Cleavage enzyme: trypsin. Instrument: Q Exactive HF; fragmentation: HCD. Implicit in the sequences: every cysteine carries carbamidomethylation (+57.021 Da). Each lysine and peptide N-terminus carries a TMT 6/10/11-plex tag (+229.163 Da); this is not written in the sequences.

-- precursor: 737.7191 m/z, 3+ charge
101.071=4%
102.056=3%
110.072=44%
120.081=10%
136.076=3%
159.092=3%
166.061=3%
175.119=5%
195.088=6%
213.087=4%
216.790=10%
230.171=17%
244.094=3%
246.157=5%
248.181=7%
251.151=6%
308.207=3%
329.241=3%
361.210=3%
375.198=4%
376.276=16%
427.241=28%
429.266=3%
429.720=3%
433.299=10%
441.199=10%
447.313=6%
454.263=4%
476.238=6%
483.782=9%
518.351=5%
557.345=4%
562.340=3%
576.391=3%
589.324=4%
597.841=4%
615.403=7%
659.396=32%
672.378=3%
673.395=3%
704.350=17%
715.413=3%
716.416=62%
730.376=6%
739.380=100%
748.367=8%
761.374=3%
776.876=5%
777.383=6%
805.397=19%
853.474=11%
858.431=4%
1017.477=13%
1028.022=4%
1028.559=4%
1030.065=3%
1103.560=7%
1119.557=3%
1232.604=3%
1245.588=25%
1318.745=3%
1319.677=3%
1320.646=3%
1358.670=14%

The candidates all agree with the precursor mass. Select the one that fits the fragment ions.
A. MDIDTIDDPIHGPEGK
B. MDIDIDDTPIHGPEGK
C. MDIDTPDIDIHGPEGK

C fits best.

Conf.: 99%
Peak labels: 716.416 [y5], 110.072 [imm H], 659.396 [y4], 427.241 [y6(2+)], 1245.588 [b9], 805.397 [b5], 704.350 [b4], 230.171 [cleaved tag], 376.276 [y1], 1358.670 [b10], 1017.477 [b7], 853.474 [y6], 441.199 [internal PDID], 433.299 [y2], 483.782 [y7(2+)], 748.367 [b11(2+)], 251.151 [internal IH], 777.383 [b12(2+)+i], 195.088 [internal HG], 476.238 [b2], 776.876 [b12(2+)], 213.087 [internal PD], 597.841 [y9(2+)], 589.324 [b3], 562.340 [y3], 361.210 [b1], 102.056 [imm E]